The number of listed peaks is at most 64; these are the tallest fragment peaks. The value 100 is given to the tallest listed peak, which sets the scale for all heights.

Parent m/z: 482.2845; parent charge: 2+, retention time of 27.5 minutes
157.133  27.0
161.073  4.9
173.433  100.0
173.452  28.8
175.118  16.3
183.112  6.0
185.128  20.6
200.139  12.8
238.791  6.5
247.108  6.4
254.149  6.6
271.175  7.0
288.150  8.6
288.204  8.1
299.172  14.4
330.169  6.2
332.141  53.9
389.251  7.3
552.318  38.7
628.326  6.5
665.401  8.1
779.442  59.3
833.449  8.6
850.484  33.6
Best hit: IANIYTLR 99%
Modified residues: none
Chemical formula: C44H74N12O12
Monoisotopic mass: 962.5549 Da
Intensity explained: 50%
Backbone bonds with an ion: 7 of 7
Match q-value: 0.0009
Protein: Elongation factor G (EF-G) (fusA1, Q18CA6)
Location: 302-309
Organism: Clostridioides difficile
Precursor neutral mass: 962.554 Da
Fragment matches:
157.13 → a2
175.12 → y1
185.13 → b2
271.18 → a3
288.20 → y2
299.17 → b3
389.25 → y3
552.32 → y4
665.40 → y5
779.44 → y6
833.45 → y7-NH3
850.48 → y7

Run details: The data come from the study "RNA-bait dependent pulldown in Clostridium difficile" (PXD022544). The material is from Clostridioides difficile 630. The sample: strain: 630; material: cell lysate; extract: RNA-bait pull-down eluate (streptavidin beads). Proteolysis was carried out with trypsin. Acquired on Orbitrap Fusion with HCD.